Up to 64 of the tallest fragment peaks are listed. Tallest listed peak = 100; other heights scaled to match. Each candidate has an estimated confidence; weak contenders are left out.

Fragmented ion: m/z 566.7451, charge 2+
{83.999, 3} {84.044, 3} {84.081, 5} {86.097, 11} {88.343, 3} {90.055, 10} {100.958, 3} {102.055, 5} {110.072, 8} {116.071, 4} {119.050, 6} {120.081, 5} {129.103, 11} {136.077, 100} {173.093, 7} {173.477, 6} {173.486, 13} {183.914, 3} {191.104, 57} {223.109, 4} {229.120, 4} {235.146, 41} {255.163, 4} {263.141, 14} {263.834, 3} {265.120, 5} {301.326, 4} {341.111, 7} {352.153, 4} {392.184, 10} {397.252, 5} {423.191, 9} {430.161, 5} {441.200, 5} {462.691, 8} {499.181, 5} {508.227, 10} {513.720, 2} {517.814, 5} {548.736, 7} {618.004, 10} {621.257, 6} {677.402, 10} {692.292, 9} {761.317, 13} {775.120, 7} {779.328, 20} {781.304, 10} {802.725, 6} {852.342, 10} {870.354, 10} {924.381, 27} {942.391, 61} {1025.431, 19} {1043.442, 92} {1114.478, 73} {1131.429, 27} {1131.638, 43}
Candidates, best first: {"YVEGGDASYTA": "99%"}
Calculated monoisotopic mass: 1131.4720 Da | Precursor mass error: +3.2 ppm | Intensity explained: 62% | Residues whose order the peaks leave open: Y1-V2, G4-D6
Interpreted peaks: immonium Y (136.077) | b10 (1043.442) | b9 (942.391) | y2 (191.104) | a2 (235.146) | b9-H2O (924.381) | b8 (779.328) | b10-H2O (1025.431) | b2 (263.141) | b8-H2O (761.317) | b3 (392.184) | y9 (870.354) | y9-H2O (852.342) | y1 (90.055) | b7 (692.292) | y4-H2O (423.191) | y2-H2O (173.093) | b6 (621.257) | immonium E (102.055) | int. YT (265.120) | y4 (441.200) | int. SYT (352.153) | int. VE (229.120) | immonium E-H2O (84.044)

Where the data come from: Origin (species): Homo sapiens. Conditions of this sample: run type: fraction series; strain: SK-N-MC expressing HLA-A*02:01; material: cells; health: Ewing sarcoma; treatment: untreated; extract: HLA class I peptides (bb7.2 immunoprecipitation); fraction: 10. Note that the peptides were measured with no protease digestion. Tandem mass spectra were obtained on Orbitrap Fusion.